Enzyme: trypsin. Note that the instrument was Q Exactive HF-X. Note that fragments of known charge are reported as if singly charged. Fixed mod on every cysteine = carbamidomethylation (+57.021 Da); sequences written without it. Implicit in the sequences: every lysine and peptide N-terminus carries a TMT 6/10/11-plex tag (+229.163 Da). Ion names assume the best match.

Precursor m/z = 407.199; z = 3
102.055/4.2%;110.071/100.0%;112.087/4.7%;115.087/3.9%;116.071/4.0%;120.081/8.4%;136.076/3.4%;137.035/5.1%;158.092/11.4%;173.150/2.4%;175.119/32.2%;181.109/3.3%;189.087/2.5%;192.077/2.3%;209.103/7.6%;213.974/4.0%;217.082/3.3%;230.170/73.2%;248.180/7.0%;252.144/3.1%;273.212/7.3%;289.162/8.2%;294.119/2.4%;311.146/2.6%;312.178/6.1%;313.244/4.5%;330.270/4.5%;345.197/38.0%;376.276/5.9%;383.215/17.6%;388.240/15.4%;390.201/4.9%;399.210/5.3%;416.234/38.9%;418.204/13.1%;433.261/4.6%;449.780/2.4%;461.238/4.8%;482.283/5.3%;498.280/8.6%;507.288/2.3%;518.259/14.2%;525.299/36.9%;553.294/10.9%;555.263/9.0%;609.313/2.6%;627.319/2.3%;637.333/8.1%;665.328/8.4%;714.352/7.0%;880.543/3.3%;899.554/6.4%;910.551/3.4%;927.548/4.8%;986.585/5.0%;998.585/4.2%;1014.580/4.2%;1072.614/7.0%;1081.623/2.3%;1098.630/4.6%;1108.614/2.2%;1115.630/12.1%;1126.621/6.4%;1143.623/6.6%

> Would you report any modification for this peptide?
Nope.

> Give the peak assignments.
* 175.119 = y1 +R
* 289.162 = y3 +GG
* 418.204 = y4 +E
* 555.263 = y5 +H
* 390.201 = b1 +C
* 461.238 = b2 +A
* 518.259 = b3 +G
* 665.328 = b4 +F
* 158.092 = y1-NH3
* 637.333 = a4
* 102.055 = imm E
* 110.071 = imm H
* 112.087 = imm R-NH3
* 120.081 = imm F
* 230.170 = whole tag

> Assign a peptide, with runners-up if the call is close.
CAGFHEGGR
ID confidence: very high

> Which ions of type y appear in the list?
y1, y3, y4 and y5.

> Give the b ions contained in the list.
b1, b2, b3 and b4.

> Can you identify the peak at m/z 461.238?
You are looking at b2 at m/z 461.238, which corresponds to the first 2 residues (CA), charge 1+.

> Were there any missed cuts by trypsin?
There are none.